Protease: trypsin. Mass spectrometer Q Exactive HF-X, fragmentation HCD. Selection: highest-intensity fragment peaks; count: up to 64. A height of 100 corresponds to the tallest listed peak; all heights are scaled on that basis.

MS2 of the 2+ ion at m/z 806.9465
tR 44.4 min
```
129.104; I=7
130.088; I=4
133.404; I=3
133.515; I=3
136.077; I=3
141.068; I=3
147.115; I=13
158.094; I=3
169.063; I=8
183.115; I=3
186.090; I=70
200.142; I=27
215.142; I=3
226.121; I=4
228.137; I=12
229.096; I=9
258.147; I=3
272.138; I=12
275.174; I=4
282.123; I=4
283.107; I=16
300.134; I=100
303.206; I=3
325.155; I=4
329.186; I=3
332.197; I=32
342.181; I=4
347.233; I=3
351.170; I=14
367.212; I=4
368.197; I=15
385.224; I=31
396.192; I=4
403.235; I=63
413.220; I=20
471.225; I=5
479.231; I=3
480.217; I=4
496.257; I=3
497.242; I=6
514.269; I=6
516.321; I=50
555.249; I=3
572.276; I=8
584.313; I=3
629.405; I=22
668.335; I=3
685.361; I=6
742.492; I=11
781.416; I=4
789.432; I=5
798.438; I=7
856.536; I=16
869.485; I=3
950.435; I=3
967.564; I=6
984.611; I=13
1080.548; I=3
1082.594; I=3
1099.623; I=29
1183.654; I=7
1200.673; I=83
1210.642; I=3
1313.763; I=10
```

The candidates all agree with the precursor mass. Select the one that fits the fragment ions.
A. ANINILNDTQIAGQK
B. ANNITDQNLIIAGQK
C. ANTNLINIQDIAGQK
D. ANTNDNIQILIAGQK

Which one? B, ANNITDQNLIIAGQK.

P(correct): 0.99
Ions assigned:
129.104: y1-H2O
130.088: y1-NH3
147.115: y1
158.094: a2
169.063: b2-NH3
186.090: b2
200.142: NI-CO internal
215.142: IT internal
228.137: NI internal
229.096: NN internal
258.147: y2-NH3
272.138: a3
275.174: y2
282.123: b3-H2O
283.107: b3-NH3
300.134: b3
329.186: NIT internal
332.197: y3
342.181: NNI internal
385.224: y4-H2O
396.192: b4-NH3
403.235: y4
413.220: b4
471.225: DQNL internal
496.257: b5-H2O
497.242: b5-NH3
514.269: b5
516.321: y5
629.405: y6
742.492: y7
798.438: precursor-NH3++
856.536: y8
967.564: y9-NH3
1080.548: b10-NH3
1082.594: y10-NH3
1099.623: y10
1183.654: y11-NH3
1200.673: y11
1313.763: y12